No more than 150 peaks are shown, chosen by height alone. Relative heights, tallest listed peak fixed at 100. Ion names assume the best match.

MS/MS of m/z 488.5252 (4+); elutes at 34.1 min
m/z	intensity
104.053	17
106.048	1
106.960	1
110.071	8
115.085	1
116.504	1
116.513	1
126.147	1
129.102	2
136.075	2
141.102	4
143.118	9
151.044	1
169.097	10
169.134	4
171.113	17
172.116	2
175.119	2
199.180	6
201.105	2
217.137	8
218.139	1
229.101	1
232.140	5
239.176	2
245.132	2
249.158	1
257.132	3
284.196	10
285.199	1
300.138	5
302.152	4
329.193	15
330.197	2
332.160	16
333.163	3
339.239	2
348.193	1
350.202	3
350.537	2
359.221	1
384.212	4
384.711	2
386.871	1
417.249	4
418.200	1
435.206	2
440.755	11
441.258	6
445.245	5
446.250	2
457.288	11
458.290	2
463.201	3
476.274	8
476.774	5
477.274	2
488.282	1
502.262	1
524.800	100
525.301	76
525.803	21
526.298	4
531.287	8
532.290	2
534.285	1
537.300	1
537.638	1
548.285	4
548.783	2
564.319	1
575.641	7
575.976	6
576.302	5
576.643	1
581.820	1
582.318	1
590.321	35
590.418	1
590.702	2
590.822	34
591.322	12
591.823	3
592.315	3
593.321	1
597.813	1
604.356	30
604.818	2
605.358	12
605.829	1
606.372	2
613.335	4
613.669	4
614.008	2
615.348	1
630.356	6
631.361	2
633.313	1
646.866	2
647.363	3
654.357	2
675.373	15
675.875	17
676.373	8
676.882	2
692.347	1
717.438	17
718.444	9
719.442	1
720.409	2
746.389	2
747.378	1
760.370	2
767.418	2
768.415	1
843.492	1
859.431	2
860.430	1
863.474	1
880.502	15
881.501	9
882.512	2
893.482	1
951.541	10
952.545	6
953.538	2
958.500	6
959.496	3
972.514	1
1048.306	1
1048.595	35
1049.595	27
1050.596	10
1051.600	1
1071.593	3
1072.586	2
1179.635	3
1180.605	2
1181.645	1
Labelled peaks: 175.119 = y1, 232.140 = y2, 418.200 = y4, 531.287 = y5, 630.356 = y6, 767.418 = y7, 384.212 = y7++, 445.245 = y12+++, 537.300 = y14+++, 575.641 = y15+++, 613.335 = y16+++, 199.180 = a2, 110.071 = immonium H, 136.075 = immonium Y, 384.711 = y7++ iso1, 532.290 = y5 iso1, 537.638 = y14+++ iso1, 575.976 = y15+++ iso1, 613.669 = y16+++ iso1, 614.008 = y16+++ iso2, 631.361 = y6 iso1, 768.415 = y7 iso1
Matches:
1) LLDYIRPDVVHVLADGR	0.90
Mods: none; Molecular formula: C88H143N25O25; Share of listed intensity explained: 9%; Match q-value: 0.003; Source protein: FeS assembly ATPase SufC (Amuc_0487, B2UNV5); Protein positions: 206-222; Organism: Akkermansia muciniphila; Measured neutral mass: 1950.072 Da
Another precursor seems to contribute: IGIMPAYIFKPGR, charge 3, m/z 488.28; its peaks: 171.113 = b2, 284.196 = b3, 329.193 = y3, 457.288 = y4, 604.356 = y5, 717.438 = y6, 746.389 = b7, 880.502 = y7, 951.541 = y8, 1048.595 = y9, 1179.635 = y10

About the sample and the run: The biological material was derived from Akkermansia muciniphila ATCC BAA-835. The sample: strain: MucT (ATCC BAA-835); material: cells; medium: basal medium; treatment: vehicle control; time: 21 h. The peptides come from proteins digested with trypsin. Tandem mass spectra were obtained on Orbitrap Exploris 480 by means of HCD fragmentation.